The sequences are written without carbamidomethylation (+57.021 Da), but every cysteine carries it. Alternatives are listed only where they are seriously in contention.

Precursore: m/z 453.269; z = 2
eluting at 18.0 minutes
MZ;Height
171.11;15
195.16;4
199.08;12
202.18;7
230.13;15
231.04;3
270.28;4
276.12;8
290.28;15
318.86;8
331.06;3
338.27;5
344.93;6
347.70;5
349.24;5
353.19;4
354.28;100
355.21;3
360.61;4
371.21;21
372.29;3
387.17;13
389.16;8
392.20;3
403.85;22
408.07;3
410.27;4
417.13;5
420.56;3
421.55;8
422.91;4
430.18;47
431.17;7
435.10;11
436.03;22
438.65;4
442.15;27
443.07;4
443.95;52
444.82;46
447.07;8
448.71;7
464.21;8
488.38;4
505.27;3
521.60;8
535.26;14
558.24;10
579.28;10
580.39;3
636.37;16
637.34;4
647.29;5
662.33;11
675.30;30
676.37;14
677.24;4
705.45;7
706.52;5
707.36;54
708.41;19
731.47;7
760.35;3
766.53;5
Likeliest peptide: VVAGHAPVR [0.99]
Mods: none
Chemical formula: C40H68N14O10
Theoretical neutral mass: 904.5243 Da
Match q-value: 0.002
Source protein: RutC family protein YoaB (yoaB, P0AEB7)
Residues: 84-92
Species: Escherichia coli
Neutral mass: 904.523 Da
Peptide ends: one end was not made by the enzyme
Residues the ladder does not order: P7-V8
Fragment matches:
a2: 171.11
b2: 199.08
b3: 270.28
y5 2+: 290.28
y6 2+: 318.86
y3-H2O: 353.19
y7 2+: 354.28
y3: 371.21
y3 iso1: 372.29
y8 2+: 403.85
y4: 442.15
y4 iso1: 443.07
p-H2O 2+: 443.95
b5: 464.21
b6: 535.26
y5: 579.28
y5 iso1: 580.39
y6: 636.37
y6 iso1: 637.34
y7: 707.36
y7 iso1: 708.41
b8: 731.47

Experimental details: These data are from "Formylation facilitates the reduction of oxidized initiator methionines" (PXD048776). The sample was prepared from Escherichia coli. Recorded for this sample: method: C18 nanoLC, Orbitrap Fusion Lumos, positive mode, DDA CID. Proteolysis: trypsin. The fragmentation method was CID. Fragment tolerance: 0.5 m/z.